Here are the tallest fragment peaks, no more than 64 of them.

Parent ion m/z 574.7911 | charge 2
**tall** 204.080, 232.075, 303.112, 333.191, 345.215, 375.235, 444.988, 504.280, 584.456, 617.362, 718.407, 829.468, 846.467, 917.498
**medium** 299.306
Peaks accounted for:
375.235: y2
504.280: y3
617.362: y4
718.407: y5
846.467: y6
917.498: y7
232.075: b2
303.112: b3
204.080: a2
Call: C[Carbamidomethyl]AAQTLEK[Lactyl]R
Conf.: medium, 75%
Measured neutral mass: 1147.568 Da

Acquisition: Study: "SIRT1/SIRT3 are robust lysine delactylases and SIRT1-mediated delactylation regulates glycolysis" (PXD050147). Species: Homo sapiens. Digested with trypsin. Precursors were fragmented using HCD; instrument: Q Exactive HF.